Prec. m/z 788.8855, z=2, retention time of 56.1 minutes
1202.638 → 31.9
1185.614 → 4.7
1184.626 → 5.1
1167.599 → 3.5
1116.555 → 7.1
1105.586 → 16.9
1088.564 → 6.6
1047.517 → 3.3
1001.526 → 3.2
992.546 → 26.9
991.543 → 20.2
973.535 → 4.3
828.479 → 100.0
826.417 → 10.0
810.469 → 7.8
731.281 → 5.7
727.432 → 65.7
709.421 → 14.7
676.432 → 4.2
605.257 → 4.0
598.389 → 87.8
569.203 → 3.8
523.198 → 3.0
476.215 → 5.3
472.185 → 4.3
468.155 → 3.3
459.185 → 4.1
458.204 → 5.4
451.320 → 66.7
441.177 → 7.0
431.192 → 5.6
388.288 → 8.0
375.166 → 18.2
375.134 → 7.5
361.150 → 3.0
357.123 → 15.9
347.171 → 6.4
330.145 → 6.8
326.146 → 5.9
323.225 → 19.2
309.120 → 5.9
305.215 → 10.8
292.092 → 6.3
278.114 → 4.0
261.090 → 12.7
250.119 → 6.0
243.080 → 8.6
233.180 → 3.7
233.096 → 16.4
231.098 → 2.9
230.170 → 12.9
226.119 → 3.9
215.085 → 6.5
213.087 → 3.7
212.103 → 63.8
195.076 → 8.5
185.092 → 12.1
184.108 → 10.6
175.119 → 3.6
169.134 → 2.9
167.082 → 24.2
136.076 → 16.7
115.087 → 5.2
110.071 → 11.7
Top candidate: EMNPNYTEFK[TMTpro]
Estimated confidence: 99%
Modifications: a TMTpro tag on K10
Calculated monoisotopic mass: 1575.7564 Da
Precursor mass error: +0.0 ppm
Explained intensity: 74%
Backbone bonds with an ion: 8 of 9
Annotated peaks:
1202.638 → 31.9 y7
1185.614 → 4.7 y7-NH3
1184.626 → 5.1 y7-H2O
1167.599 → 3.5 none
1116.555 → 7.1 none
1105.586 → 16.9 y6
1088.564 → 6.6 y6-NH3
1047.517 → 3.3 none
1001.526 → 3.2 none
992.546 → 26.9 none
991.543 → 20.2 y5
973.535 → 4.3 y5-H2O
828.479 → 100.0 y4
826.417 → 10.0 none
810.469 → 7.8 y4-H2O
731.281 → 5.7 b6-H2O
727.432 → 65.7 y3
709.421 → 14.7 y3-H2O
676.432 → 4.2 none
605.257 → 4.0 internal PNYTE
598.389 → 87.8 y2
569.203 → 3.8 b5-NH3
523.198 → 3.0 none
476.215 → 5.3 internal PNYT
472.185 → 4.3 b4
468.155 → 3.3 none
459.185 → 4.1 none
458.204 → 5.4 none
451.320 → 66.7 y1
441.177 → 7.0 none
431.192 → 5.6 none
388.288 → 8.0 none
375.166 → 18.2 internal PNY
375.134 → 7.5 b3
361.150 → 3.0 none
357.123 → 15.9 b3-H2O
347.171 → 6.4 none
330.145 → 6.8 none
326.146 → 5.9 internal NPN
323.225 → 19.2 none
309.120 → 5.9 none
305.215 → 10.8 whole tag
292.092 → 6.3 none
278.114 → 4.0 internal NY
261.090 → 12.7 b2
250.119 → 6.0 internal NY-CO
243.080 → 8.6 b2-H2O
233.180 → 3.7 none
233.096 → 16.4 a2
231.098 → 2.9 internal TE
230.170 → 12.9 none
226.119 → 3.9 none
215.085 → 6.5 none
213.087 → 3.7 internal TE-H2O
212.103 → 63.8 internal NP
195.076 → 8.5 none
185.092 → 12.1 none
184.108 → 10.6 internal NP-CO
175.119 → 3.6 none
169.134 → 2.9 none
167.082 → 24.2 none
136.076 → 16.7 imm. Y
115.087 → 5.2 none
110.071 → 11.7 none

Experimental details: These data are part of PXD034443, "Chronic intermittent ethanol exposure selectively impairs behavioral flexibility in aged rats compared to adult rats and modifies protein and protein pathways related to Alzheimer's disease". Organism of origin: Rattus norvegicus. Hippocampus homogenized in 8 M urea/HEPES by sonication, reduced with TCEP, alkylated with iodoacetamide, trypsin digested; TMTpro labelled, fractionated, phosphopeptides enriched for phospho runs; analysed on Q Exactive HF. Enzyme used for proteolysis: trypsin. Measurements were performed with Q Exactive HF as the instrument.